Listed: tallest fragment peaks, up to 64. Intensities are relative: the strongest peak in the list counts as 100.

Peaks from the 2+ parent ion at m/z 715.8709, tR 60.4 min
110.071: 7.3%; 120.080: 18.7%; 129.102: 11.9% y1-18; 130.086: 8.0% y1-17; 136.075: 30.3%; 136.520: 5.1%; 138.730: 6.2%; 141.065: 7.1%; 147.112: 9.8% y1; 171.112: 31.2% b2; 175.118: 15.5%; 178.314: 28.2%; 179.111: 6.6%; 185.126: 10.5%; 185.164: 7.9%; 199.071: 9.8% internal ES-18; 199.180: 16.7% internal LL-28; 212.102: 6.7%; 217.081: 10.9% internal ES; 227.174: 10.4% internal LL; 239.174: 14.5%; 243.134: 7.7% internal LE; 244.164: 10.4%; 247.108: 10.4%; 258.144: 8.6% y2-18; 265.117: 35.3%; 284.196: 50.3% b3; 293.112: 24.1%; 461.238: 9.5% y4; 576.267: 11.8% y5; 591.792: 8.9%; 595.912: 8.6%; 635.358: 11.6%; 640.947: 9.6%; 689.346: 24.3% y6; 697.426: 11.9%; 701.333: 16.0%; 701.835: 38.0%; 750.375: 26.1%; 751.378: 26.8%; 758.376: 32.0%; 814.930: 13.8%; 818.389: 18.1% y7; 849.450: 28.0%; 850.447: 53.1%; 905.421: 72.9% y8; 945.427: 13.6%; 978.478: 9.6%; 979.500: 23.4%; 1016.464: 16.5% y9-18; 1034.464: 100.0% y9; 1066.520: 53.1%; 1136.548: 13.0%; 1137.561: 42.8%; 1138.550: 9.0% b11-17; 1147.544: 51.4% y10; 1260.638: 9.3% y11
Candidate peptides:
* VALLESELDNAEK [99%]
PTMs: none | Theoretical neutral mass: 1429.7300 Da | Precursor error: -2.0 ppm | Intensity explained: 42% | Cleavages seen: 9 of 12 | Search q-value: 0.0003 | Neutral mass: 1429.727 Da

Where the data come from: Species listed for the study: Yarrowia lipolytica and Rhodotorula toruloides. Experimental condition: strain: IFO0880; material: cells; method: label-free data-dependent acquisition, Orbitrap Fusion Lumos. The protease here was trypsin. The peptide ions were fragmented by HCD.